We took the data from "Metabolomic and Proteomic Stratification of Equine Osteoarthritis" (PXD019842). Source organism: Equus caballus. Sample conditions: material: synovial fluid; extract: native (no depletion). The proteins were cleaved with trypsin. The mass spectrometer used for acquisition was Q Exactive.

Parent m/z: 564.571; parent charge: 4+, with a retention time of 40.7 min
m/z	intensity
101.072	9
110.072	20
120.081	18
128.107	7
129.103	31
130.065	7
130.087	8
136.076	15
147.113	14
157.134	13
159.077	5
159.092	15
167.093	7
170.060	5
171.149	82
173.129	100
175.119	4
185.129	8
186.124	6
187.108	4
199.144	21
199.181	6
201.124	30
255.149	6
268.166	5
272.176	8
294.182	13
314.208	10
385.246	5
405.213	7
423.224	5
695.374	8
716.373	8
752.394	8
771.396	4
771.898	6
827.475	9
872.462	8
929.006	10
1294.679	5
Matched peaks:
SI-CO internal	173.129
a2	171.149
y1-H2O	129.103
SI internal	201.124
b2	199.144
imm H	110.072
imm F	120.081
imm W	159.092
y1	147.113
LA-CO internal	157.134
y2	294.182
SIL internal	314.208
y15(2+)	929.006
imm Q	101.072
LA internal	185.129
y6	695.374
y11(2+)	716.373
y14(2+)	872.462
y1-NH3	130.087
y3-H2O	405.213
y12-H2O(2+) iso1	771.898
GK internal	186.124
y3	423.224
y10	1294.679
b3-H2O	268.166
SILA internal	385.246
y12-H2O(2+)	771.396
VS internal	187.108
Top candidate: VVSILAIQHK(cam)DWLSGKEFK (outside chance, 25%); VVSILAIQHKDWLSGK(cam)EFK (outside chance, 25%); VVSILAIQHKD(cam)WLSGKEFK (outside chance, 10%); VVSILAIQH(cam)KDWLSGKEFK (outside chance, 10%); other (outside chance, 30%)